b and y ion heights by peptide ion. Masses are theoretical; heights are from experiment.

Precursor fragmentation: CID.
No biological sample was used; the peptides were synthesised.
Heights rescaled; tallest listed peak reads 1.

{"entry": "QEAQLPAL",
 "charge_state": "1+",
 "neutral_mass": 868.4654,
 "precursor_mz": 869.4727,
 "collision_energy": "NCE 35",
 "mz_values": [258.108, 300.192, 329.146, 413.276, 457.204, 541.334, 570.288, 612.372, 667.341, 738.378, 741.414],
 "intensity_values": [0.009, 0.138, 0.152, 0.095, 0.080, 0.035, 1.000, 0.052, 0.053, 0.225, 0.008],
 "annotation": ["b2", "y3", "b3", "y4", "b4", "y5", "b5", "y6", "b6", "b7", "y7"]}

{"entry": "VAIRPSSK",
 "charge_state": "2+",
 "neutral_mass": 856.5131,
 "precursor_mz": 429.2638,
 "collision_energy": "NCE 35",
 "mz_values": [147.113, 171.113, 234.145, 269.179, 284.197, 321.177, 344.211, 356.211, 379.730, 418.230, 440.298, 537.351, 574.331, 624.383, 687.415, 711.415, 758.452],
 "intensity_values": [0.119, 0.266, 0.067, 0.012, 0.036, 0.011, 1.000, 0.035, 0.589, 0.244, 0.260, 0.014, 0.279, 0.147, 0.799, 0.474, 0.393],
 "annotation": ["y1", "b2", "y2", "b5^2", "b3", "y3", "y6^2", "b7^2", "y7^2", "y4", "b4", "b5", "y5", "b6", "y6", "b7", "y7"]}

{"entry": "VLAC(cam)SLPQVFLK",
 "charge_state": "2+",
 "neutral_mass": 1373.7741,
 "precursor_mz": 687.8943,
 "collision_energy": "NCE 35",
 "mz_values": [213.160, 260.197, 284.197, 366.226, 407.265, 444.228, 466.284, 506.334, 531.260, 546.299, 581.818, 634.392, 638.360, 644.344, 731.445, 741.396, 844.529, 869.455, 931.561, 968.523, 1091.592, 1115.592, 1162.629, 1228.676, 1275.713],
 "intensity_values": [0.061, 0.042, 0.055, 0.008, 0.155, 0.063, 0.074, 0.036, 0.046, 0.089, 0.333, 0.021, 0.055, 0.300, 1.000, 0.005, 0.166, 0.020, 0.432, 0.102, 0.222, 0.058, 0.323, 0.069, 0.003],
 "annotation": ["b2", "y2", "b3", "y6^2", "y3", "b4", "y8^2", "y4", "b5", "y9^2", "y10^2", "y5", "y11^2", "b6", "y6", "b7", "y7", "b8", "y8", "b9", "y9", "b10", "y10", "b11", "y11"]}

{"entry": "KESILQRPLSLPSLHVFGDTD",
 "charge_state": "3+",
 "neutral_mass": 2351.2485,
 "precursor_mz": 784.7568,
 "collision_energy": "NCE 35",
 "mz_values": [235.092, 258.145, 286.176, 345.177, 350.119, 350.205, 407.141, 428.256, 452.214, 458.261, 533.324, 544.256, 554.209, 571.345, 576.840, 600.798, 633.382, 644.314, 653.278, 699.404, 700.856, 725.425, 749.383, 781.967, 790.337, 827.433, 850.496, 855.505, 891.463, 900.031, 903.421, 948.005, 952.557, 973.565, 990.453, 1002.075, 1004.547, 1048.063, 1059.589, 1065.641, 1087.505, 1110.113, 1112.584, 1152.674, 1200.589, 1265.758, 1287.622, 1362.810, 1400.706, 1497.758, 1562.927, 1653.859, 1781.918],
 "intensity_values": [0.022, 0.021, 0.006, 0.010, 0.005, 0.005, 0.017, 0.040, 0.004, 0.016, 0.031, 0.054, 0.247, 0.027, 0.033, 0.117, 0.196, 0.027, 0.125, 0.031, 0.202, 0.207, 0.040, 0.001, 0.046, 0.072, 0.521, 0.058, 0.144, 1.000, 0.035, 0.223, 0.016, 0.378, 0.028, 0.069, 0.084, 0.513, 0.161, 0.014, 0.252, 0.035, 0.655, 0.012, 0.021, 0.031, 0.022, 0.002, 0.001, 0.025, 0.006, 0.002, 0.001],
 "annotation": ["y2", "b2", "b5^2", "b3", "y3", "b6^2", "y4", "b7^2", "y8^2", "b4", "b9^2", "y10^2", "y5", "b5", "b10^2", "y11^2", "b11^2", "y12^2", "y6", "b6", "y13^2", "b13^2", "y14^2", "b14^2", "y7", "y15^2", "b15^2", "b7", "y16^2", "b16^2", "y8", "y17^2", "b8", "b17^2", "y9", "b18^2", "y18^2", "y19^2", "b19^2", "b9", "y10", "b20^2", "y20^2", "b10", "y11", "b11", "y12", "b12", "y13", "y14", "b14", "y15", "y16"]}

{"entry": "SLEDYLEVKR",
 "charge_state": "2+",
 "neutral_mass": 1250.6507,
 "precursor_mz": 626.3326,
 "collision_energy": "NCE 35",
 "mz_values": [175.119, 201.123, 303.214, 322.708, 330.166, 402.282, 404.240, 445.193, 461.753, 526.275, 531.325, 539.277, 582.817, 608.256, 644.409, 721.340, 807.472, 850.383, 922.499, 949.451, 1051.542, 1077.546, 1164.626],
 "intensity_values": [0.005, 0.149, 0.113, 0.015, 0.066, 0.343, 0.187, 0.206, 0.174, 1.000, 0.605, 0.004, 0.205, 0.162, 0.623, 0.071, 0.809, 0.094, 0.715, 0.077, 0.744, 0.010, 0.002],
 "annotation": ["y1", "b2", "y2", "y5^2", "b3", "y3", "y6^2", "b4", "y7^2", "y8^2", "y4", "b9^2", "y9^2", "b5", "y5", "b6", "y6", "b7", "y7", "b8", "y8", "b9", "y9"]}

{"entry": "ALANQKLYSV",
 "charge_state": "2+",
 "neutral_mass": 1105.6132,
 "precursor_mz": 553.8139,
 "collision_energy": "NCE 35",
 "mz_values": [185.128, 205.118, 256.166, 305.184, 368.182, 369.213, 370.208, 370.227, 426.235, 451.758, 461.753, 481.266, 495.274, 498.267, 518.295, 609.361, 626.362, 737.419, 739.446, 851.462, 902.509, 922.499, 989.541, 1035.583],
 "intensity_values": [0.132, 0.426, 0.087, 0.001, 0.182, 0.082, 0.071, 0.071, 0.027, 0.096, 0.317, 0.224, 0.370, 0.177, 0.053, 0.188, 0.074, 0.112, 0.359, 0.236, 1.000, 0.401, 0.135, 0.001],
 "annotation": ["b2", "y2", "b3", "y5^2", "y3", "y6^2", "b4", "b7^2", "y7^2", "b8^2", "y8^2", "y4", "b9^2", "b5", "y9^2", "y5", "b6", "y6", "b7", "y7", "b8", "y8", "b9", "y9"]}

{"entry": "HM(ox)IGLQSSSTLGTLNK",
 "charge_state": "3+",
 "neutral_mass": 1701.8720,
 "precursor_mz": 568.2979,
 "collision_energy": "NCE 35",
 "mz_values": [228.107, 238.147, 261.156, 266.658, 284.649, 285.102, 323.200, 348.679, 373.724, 374.240, 392.195, 398.186, 435.711, 455.207, 460.756, 475.287, 479.227, 504.272, 529.750, 532.309, 568.291, 568.301, 586.292, 614.803, 645.393, 653.354, 665.327, 696.350, 721.869, 746.441, 778.891, 783.382, 783.414, 833.473, 870.414, 920.505, 957.446, 1007.537, 1058.494, 1135.595, 1171.578, 1329.647],
 "intensity_values": [0.010, 0.004, 0.187, 0.003, 0.017, 0.576, 0.046, 0.153, 0.031, 0.111, 0.138, 0.022, 0.069, 0.079, 0.048, 0.217, 0.067, 0.185, 0.157, 1.000, 0.008, 0.008, 0.647, 0.235, 0.222, 0.013, 0.206, 0.097, 0.148, 0.142, 0.393, 0.046, 0.046, 0.132, 0.046, 0.052, 0.023, 0.051, 0.024, 0.001, 0.007, 0.001],
 "annotation": ["b4^2", "y4^2", "y2", "y5^2", "b5^2", "b2", "y6^2", "b6^2", "y7^2", "y3", "b7^2", "b3", "b8^2", "b4", "y9^2", "y4", "b9^2", "y10^2", "b10^2", "y5", "b5", "y11^2", "b11^2", "b12^2", "y6", "y13^2", "b13^2", "b6", "b14^2", "y7", "b15^2", "b7", "y15^2", "y8", "b8", "y9", "b9", "y10", "b10", "y11", "b11", "b13"]}

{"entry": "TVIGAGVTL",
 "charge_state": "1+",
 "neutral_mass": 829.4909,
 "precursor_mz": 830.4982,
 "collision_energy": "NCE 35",
 "mz_values": [233.150, 314.207, 332.218, 371.229, 389.239, 442.266, 460.277, 499.287, 517.298, 598.356, 630.382, 699.404, 729.451],
 "intensity_values": [0.001, 0.007, 0.003, 0.020, 0.005, 0.078, 0.050, 0.178, 0.275, 1.000, 0.505, 0.512, 0.001],
 "annotation": ["y2", "b3", "y3", "b4", "y4", "b5", "y5", "b6", "y6", "b7", "y7", "b8", "y8"]}

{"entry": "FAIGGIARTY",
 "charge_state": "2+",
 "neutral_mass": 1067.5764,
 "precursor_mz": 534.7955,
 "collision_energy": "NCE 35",
 "mz_values": [182.081, 219.113, 283.129, 312.179, 332.197, 369.201, 389.218, 393.735, 425.743, 439.230, 444.259, 446.240, 461.261, 510.267, 559.324, 623.351, 630.361, 680.373, 737.394, 786.462, 850.478, 887.510, 921.515],
 "intensity_values": [0.064, 0.336, 0.158, 0.002, 0.149, 0.004, 0.116, 0.024, 0.652, 0.186, 0.117, 0.122, 0.016, 0.530, 0.210, 0.146, 0.100, 0.393, 1.000, 0.245, 0.441, 0.108, 0.026],
 "annotation": ["y1", "b2", "y2", "y5^2", "b3", "y7^2", "b4", "b8^2", "y8^2", "y3", "b9^2", "b5", "y9^2", "y4", "b6", "y5", "b7", "y6", "y7", "b8", "y8", "b9", "y9"]}